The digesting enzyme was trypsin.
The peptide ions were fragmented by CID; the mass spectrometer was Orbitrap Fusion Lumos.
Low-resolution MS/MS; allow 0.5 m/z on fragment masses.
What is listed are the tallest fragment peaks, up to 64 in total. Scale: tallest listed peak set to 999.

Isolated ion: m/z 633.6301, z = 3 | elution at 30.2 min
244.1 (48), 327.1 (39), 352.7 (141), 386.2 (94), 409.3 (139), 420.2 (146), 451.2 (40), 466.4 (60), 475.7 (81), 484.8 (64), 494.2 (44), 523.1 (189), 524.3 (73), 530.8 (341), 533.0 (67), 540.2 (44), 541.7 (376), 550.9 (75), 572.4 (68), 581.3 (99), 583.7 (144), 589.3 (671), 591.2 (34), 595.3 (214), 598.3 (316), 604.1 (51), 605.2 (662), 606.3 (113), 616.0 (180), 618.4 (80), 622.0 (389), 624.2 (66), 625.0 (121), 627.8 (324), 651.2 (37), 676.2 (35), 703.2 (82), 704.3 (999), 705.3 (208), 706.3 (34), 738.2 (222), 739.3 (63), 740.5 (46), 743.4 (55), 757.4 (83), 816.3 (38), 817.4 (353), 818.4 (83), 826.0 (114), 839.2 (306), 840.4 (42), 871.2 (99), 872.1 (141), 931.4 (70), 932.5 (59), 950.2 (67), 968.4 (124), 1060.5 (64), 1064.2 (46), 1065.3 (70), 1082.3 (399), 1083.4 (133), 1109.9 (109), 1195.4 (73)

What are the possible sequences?
1. [TMTpro]-DGQVINETSQHHDD [firm, 99%]

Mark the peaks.
b4(2+) 352.7
y3 386.2
b5(2+) 409.3
y7(2+) or b1 420.2
y8-18(2+) 475.7
y8(2+) 484.8
y4 523.1
y4 13C 524.3
b7(2+) 530.8
y9(2+) 541.7
b8-18(2+) 572.4
b8(2+) 581.3
b13(3+) or y10-18(2+) 589.3
y10(2+) 598.3
b3 605.2
b3 13C 606.3
b9-18(2+) 616.0
b9(2+) 625.0
parent-18(3+) 627.8
y5 651.2
y12-17(2+) or y12-18(2+) 703.2
b4 704.3
b4 13C 705.3
y6 738.2
y6 13C 739.3
b11(2+) 757.4
b5 817.4
b5 13C 818.4
b12(2+) 826.0
y7 839.2
y7 13C 840.4
b6 931.4
y8 968.4
b7 1060.5
y9-17 1065.3
y9 1082.3
y9 13C 1083.4
y10 1195.4

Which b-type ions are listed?
b3, b4, b5, b6, b7, b8, b9, b11 and b12.

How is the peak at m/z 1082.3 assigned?
m/z 1082.3 is assigned as y9, that is, the last 9 residues (NETSQHHDD), charge 1+.

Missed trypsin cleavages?
No missed cleavages.